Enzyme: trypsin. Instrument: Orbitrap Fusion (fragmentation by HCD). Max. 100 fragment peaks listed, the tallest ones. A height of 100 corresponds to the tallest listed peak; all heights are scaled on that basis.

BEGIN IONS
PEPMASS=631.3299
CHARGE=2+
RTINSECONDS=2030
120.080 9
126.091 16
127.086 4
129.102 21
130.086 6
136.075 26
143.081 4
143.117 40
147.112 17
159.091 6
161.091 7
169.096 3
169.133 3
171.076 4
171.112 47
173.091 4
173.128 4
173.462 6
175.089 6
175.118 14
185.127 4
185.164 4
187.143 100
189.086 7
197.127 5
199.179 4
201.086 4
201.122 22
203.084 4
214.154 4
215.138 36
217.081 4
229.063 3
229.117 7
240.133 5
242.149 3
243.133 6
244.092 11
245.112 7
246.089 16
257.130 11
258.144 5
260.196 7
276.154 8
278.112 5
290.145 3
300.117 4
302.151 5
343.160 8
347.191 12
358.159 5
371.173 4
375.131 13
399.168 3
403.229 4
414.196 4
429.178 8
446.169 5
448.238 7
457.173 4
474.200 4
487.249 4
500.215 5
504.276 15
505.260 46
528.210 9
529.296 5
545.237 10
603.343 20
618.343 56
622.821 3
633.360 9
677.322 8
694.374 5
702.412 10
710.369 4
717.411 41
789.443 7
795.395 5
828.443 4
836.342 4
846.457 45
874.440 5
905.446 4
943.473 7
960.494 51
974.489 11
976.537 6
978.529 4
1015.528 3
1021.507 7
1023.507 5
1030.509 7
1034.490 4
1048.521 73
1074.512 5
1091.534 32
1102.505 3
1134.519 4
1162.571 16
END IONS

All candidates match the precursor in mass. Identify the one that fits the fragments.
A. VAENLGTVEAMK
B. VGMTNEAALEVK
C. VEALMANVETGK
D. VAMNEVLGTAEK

VAMNEVLGTAEK (D). Looking at matched b and y ions, we get 5 for A, 2 for B, 4 for C and 14 for D.

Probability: 99%
Interpreted peaks: 618.34 = y6+, 960.49 = y9+, 171.11 = b2+, 505.26 = y5+, 846.46 = y8+, 717.41 = y7+, 143.12 = a2+, 1091.53 = y10+, 201.12 = EV-CO internal, 129.10 = y1-H2O+, 147.11 = y1+, 1162.57 = y11+, 246.09 = MN internal, 375.13 = MNE internal, 347.19 = y3+, 244.09 = NE internal, 545.24 = b5+, 528.21 = b5-NH3+, 343.16 = NEV internal, 276.15 = y2+, 448.24 = y4+, 229.12 = EV internal, 943.47 = y9-NH3+, 130.09 = y1-NH3+, 175.09 = AM-CO internal, 258.14 = y2-H2O+, 1074.51 = y10-NH3+, 446.17 = AMNE internal, 302.15 = b3+, 828.44 = y8-H2O+, 474.20 = MNEV internal, 487.25 = y5-H2O+, 173.09 = TA internal, 201.09 = AE internal, 203.08 = AM internal, 399.17 = b4-NH3+